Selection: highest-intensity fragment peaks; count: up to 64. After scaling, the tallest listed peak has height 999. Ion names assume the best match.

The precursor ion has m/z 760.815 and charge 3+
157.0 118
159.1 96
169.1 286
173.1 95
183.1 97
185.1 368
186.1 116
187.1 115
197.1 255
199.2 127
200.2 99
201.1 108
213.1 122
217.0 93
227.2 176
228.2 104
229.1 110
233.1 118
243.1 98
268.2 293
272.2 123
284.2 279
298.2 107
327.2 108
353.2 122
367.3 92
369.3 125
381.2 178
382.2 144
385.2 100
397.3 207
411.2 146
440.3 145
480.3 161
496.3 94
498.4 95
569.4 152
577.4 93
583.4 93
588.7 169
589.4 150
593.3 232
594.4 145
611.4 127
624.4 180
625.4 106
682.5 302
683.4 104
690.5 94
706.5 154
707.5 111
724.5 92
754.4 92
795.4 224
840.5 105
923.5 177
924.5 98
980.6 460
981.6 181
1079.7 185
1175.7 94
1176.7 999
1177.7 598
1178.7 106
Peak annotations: 185.1 -> y1 or b2, 284.2 -> b3, 327.2 -> y3, 369.3 -> a4, 397.3 -> b4, 440.3 -> y4, 569.4 -> y5, 583.4 -> a6, 611.4 -> b6, 682.5 -> y6, 683.4 -> y6 iso1, 706.5 -> b7-H2O, 724.5 -> b7, 795.4 -> y7, 923.5 -> y8, 924.5 -> y8 iso1, 980.6 -> y9, 981.6 -> y9 iso1, 1079.7 -> y10, 1176.7 -> y11, 1177.7 -> y11 iso1
First choice: LAVLLTLPVALPVGQLLELAAR(+10.01)
Probability: 98%
Chemical formula: C101[13C]6H188N22[15N]4O27; Theoretical neutral mass: 2279.4220 Da; Bond coverage: 13 of 21; Species: Homo sapiens; Measured neutral mass: 2279.423 Da

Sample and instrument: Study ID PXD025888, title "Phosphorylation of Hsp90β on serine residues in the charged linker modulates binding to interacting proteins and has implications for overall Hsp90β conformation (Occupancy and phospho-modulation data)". Sample origin: Homo sapiens. Instrument | Orbitrap Fusion. Fragment masses are of low resolution, good to about 0.5 m/z.